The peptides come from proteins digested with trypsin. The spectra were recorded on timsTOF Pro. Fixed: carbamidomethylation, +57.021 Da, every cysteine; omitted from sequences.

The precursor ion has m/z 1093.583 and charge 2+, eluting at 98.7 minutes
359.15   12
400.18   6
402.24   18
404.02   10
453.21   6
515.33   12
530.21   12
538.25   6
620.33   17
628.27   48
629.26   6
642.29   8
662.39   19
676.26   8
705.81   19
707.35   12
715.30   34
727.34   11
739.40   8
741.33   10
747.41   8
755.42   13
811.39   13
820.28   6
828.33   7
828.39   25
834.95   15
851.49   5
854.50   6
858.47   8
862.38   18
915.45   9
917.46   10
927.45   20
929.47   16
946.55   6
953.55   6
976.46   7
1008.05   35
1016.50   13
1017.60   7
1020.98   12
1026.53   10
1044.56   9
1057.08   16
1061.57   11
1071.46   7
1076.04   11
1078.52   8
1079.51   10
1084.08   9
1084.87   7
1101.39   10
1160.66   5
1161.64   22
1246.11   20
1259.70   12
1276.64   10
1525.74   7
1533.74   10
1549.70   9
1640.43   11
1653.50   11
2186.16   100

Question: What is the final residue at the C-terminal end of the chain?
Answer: Arginine, written R.

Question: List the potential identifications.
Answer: GDPGAMVSLVVVDNAVFLLNR - almost certain

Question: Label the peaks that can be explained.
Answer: 400.18 int(VDNA), 402.24 y3, 515.33 y4, 628.27 b7, 662.39 y5, 715.30 b8, 828.39 b9, 927.45 b10, 946.55 y8, 1026.53 b11, 1044.56 y9-NH3, 1061.57 y9, 1160.66 y10, 1259.70 y11, 2186.16 precursor